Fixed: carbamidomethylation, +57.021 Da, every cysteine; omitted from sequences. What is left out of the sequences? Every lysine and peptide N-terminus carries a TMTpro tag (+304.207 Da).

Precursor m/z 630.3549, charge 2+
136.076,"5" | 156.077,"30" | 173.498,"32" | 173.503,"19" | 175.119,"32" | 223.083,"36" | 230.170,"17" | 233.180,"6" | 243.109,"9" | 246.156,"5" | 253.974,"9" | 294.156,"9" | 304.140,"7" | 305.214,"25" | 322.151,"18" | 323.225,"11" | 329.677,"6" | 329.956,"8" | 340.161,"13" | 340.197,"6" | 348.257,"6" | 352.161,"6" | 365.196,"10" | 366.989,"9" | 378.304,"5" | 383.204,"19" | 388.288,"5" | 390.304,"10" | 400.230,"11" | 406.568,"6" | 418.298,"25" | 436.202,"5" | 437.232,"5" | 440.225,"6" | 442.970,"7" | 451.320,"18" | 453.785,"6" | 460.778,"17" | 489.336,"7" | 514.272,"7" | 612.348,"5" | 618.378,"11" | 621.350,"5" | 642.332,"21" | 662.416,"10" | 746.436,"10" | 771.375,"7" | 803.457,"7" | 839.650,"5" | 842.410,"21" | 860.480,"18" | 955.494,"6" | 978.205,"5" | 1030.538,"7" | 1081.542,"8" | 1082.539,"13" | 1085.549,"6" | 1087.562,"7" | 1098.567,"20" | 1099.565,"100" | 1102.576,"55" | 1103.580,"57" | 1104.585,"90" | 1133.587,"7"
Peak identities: 175.119 y1, 418.298 b1, 305.214 cleaved tag, 842.410 y9, 642.332 y7, 383.204 y4-NH3, 860.480 b6, 340.161 int QGGP, 618.378 b3, 400.230 y4, 746.436 b4, 390.304 a1, 243.109 int QGG, 514.272 y6, 803.457 b5, 489.336 b2, 771.375 y8, 440.225 y5-NH3, 621.350 prec-H2O++, 246.156 y2
Sequences that fit:
1. LAEQGGPGAR | confident, 99%
Formula: C47[13C]7H91N15[15N]2O17
Calculated monoisotopic mass: 1258.6954 Da
Share of listed intensity explained: 27%
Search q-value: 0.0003
Protein match: threonine--tRNA ligase (Tars3, A0A8I6AAW1)

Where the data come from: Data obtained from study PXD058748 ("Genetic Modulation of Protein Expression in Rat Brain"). The analysed material came from Rattus norvegicus. Sample details: material: whole brain. Peptides were produced with trypsin as the protease. Note that the data were acquired on Orbitrap Fusion with HCD fragmentation.